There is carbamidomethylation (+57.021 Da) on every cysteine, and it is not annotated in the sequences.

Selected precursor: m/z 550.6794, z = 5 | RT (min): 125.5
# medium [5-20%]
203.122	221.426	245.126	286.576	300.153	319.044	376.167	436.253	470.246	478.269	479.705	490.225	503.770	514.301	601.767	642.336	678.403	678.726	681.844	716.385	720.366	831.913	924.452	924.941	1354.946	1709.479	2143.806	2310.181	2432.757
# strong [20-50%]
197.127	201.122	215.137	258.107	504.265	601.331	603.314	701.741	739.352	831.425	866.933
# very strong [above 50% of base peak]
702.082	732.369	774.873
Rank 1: DIKPFMVADALADFSRDEHLMSLK
Estimated confidence: 90%
Mods: none
Theoretical neutral mass: 2748.3615 Da
Matched intensity: 52%
Bonds covered: 9 of 23
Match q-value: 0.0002
Observed mass: 2748.361 Da
What each peak is:
  478.269 y4
  681.844 y11(2+)
  739.352 y12(2+)
  774.873 y13(2+)
  831.425 y14(2+)
  866.933 y15(2+)
  924.452 y16(2+)
  601.331 b5
  732.369 b6
  436.253 b4-18
  201.122 a2
  245.126 internal PF
  258.107 internal ADA
  300.153 internal DAL
  376.167 internal PFM
  504.265 internal KPFM

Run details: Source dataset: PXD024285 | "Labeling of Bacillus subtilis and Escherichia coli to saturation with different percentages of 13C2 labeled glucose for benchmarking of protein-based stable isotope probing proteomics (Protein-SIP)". Species listed for the study: Escherichia coli and Bacillus subtilis subsp. subtilis 6051-HGW. Sample conditions: strain: K12; material: cells; medium: M9 minimal medium with glucose; treatment: glucose-2-13C labeling; dose: 0% 13C2 glucose (natural abundance). Digested with trypsin. Instrument and fragmentation method: Q Exactive Plus, HCD.